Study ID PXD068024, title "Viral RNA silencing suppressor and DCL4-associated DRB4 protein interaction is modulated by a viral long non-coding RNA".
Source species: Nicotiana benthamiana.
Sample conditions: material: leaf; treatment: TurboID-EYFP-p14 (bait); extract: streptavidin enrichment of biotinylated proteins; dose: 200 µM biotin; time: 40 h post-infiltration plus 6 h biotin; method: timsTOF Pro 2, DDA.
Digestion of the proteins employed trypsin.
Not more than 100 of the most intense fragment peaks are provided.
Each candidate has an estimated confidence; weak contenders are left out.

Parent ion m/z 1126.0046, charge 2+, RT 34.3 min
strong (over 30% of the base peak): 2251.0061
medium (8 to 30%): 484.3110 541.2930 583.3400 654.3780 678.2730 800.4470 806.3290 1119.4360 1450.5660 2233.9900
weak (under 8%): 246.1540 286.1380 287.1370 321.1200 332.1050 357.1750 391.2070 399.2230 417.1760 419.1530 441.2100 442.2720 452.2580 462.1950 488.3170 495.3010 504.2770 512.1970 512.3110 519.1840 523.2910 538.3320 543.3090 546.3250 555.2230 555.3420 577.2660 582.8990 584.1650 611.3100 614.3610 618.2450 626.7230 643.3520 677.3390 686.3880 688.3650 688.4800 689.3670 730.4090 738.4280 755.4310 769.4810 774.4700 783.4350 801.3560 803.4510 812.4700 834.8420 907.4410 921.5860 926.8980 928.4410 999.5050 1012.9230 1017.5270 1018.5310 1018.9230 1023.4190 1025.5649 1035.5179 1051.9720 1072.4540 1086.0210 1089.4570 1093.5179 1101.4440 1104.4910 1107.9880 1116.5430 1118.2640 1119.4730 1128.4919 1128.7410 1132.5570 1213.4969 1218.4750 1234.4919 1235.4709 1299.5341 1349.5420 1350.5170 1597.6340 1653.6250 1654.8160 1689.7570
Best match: LLGDIAAFTDDPSEQDDSDAR (99%)
Modified residues: none
Theoretical neutral mass: 2249.9924 Da
Mass error: +1.0 ppm
Backbone bonds with an ion: 11 of 20
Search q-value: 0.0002
Neutral mass: 2249.995 Da
Order not shown by the fragments: G3-D4, T9-D10, P12-E14, D16-D19, A20-R21
Ions assigned:
246.1540 → y2
399.2230 → b4
484.3110 → a5
512.3110 → b5
583.3400 → b6
654.3780 → b7
678.2730 → y6
783.4350 → b8-H2O
806.3290 → y7
834.8420 → y15(2+)
926.8980 → y17(2+)
999.5050 → b10-H2O
1012.9230 → y19(2+)
1017.5270 → b10
1101.4440 → y10-H2O
1119.4730 → y10
1132.5570 → b11
1234.4919 → y11
1450.5660 → y13
1597.6340 → y14
2251.0061 → prec